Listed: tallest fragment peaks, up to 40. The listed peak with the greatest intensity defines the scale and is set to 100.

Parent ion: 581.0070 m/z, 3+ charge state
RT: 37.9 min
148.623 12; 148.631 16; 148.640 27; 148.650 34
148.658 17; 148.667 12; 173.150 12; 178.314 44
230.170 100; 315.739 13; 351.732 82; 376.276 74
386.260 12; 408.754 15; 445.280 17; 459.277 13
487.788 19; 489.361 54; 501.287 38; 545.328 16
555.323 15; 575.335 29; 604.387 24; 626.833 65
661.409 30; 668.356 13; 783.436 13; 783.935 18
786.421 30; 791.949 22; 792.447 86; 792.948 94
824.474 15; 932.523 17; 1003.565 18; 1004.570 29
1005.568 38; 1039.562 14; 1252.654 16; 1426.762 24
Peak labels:
m/z 376.276: y1 +K(+229.16)
m/z 489.361: y2 +L
m/z 604.387: y3 +D
m/z 824.474: y5 +GY
m/z 1039.562: y7 +NT
m/z 351.732: b2++ +(+229.16)-K(+229.16)D
m/z 408.754: b3++ +N
m/z 459.277: b4++ +T
m/z 487.788: b5++ +G
m/z 1252.654: b7 +YD
m/z 626.833: b7++
m/z 575.335: p-NH3+++
m/z 230.170: tag ion
Candidate: (+229.16)-K(+229.16)DNTGYDLK(+229.16)
Probability: 99%
Error: -2.0 ppm; Intensity explained: 42%; Cleavages seen: 7 of 8; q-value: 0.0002; Stretches of unproven order: K1-D2

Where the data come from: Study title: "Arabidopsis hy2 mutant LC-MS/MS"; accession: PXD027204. This sample is of Arabidopsis thaliana origin. Sample details: strain: Col-4; material: seedlings; genotype: wild type; medium: half-strength Murashige and Skoog, 1% sucrose, agar; fraction: 5. Protein cleavage by trypsin. Data were collected with HCD fragmentation on Orbitrap Fusion Lumos.